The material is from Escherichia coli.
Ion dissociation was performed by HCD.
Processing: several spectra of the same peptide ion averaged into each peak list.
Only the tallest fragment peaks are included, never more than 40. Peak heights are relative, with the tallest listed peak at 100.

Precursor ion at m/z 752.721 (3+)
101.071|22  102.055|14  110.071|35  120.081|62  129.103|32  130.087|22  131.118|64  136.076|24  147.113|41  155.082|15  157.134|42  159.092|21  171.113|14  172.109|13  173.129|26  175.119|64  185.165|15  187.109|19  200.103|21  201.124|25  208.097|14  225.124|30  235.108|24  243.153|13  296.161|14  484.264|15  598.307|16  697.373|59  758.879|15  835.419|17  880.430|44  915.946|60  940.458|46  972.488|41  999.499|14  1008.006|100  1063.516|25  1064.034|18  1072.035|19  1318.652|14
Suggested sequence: IQALAGWIAEQIGADVNHATR and a sodium ion in place of a proton (+21.982 Da), position not fixed by the fragments
Estimated probability: 0.99
Could also be: none
Protein match: Glycine--tRNA ligase beta subunit (glyS, P00961)
Species: Escherichia coli
Identified fragments: 101.07 = imm Q; 110.07 = imm H; 159.09 = imm W; 171.11 = internal IG; 172.11 = internal QA-CO; 175.12 = y1+; 200.10 = internal QA; 225.12 = b2-NH3+; 296.16 = b3-NH3+; 484.26 = y4+; 598.31 = y5+; 697.37 = y6+; 758.88 = y14++; 880.43 = y16++; 915.95 = y17++; 940.46 = y9+; 972.49 = y18++; 999.50 = y19-NH3++; 1008.01 = y19++; 1063.52 = y20-NH3++; 1064.03 = y20-NH3++ 13C; 1072.04 = y20++